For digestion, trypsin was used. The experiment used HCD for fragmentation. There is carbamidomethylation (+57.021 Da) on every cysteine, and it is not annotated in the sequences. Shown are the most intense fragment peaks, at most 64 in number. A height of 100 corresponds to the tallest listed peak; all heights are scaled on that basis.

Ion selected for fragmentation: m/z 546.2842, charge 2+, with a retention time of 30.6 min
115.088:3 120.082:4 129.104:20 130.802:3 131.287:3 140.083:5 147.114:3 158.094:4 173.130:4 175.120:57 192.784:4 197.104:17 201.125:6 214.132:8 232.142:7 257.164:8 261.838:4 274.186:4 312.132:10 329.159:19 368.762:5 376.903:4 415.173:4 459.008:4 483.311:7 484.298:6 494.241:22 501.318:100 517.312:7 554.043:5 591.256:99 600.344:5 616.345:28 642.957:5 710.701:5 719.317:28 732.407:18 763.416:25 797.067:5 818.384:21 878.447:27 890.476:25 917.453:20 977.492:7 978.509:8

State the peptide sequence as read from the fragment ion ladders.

Neutral precursor mass: 1090.554 Da, from m/z 546.2842 at charge 2+.

The y series goes from the C-terminus, and its starting value is water plus a proton (19.018):
y1 175.120: +156.102 = R
y2 274.186: +99.066 = V
y4 501.318: +227.132 = perhaps A + R, or L/I + N, or Q + V (order unknown)
y5 616.345: +115.027 = tentatively D
y6 763.416: +147.071 = F
y7 878.447: +115.031 = D
Going from the last y ion to the whole peptide (MH+): 213.11 = perhaps G + R, or N + V (order unknown)

b series, read from the N-terminus, starting from a proton (1.007):
b2 214.132: +213.125 = perhaps G + R, or N + V (order unknown)
b3 329.159: +115.027 = D
b5 591.256: +262.097 = perhaps D + F, or M + M (order unknown)
b6 719.317: +128.061 = Q
b7 818.384: +99.067 = V
b8 917.453: +99.069 = V
Last b ion to MH+ minus water: 156.10 = R

Partial sequence: [213.125]DF[115.027]QVVR.

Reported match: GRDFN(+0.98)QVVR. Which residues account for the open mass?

- GR: calculated 213.123, observed 213.125
- N(+0.98): calculated 115.027, observed 115.027
Calculated mass 1090.552 Da; observed 1090.554 Da.

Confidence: 0.99
Peak labels: y4 = 501.32, b5 = 591.26, y1 = 175.12, y5 = 616.35, b6 = 719.32, y7 = 878.45, y6 = 763.42, b7 = 818.38, b8 = 917.45, b3 = 329.16, b2-17 = 197.10, b3-17 = 312.13, b2 = 214.13, y2-17 = 257.16, y1-17 = 158.09, y2 = 274.19, immonium F = 120.08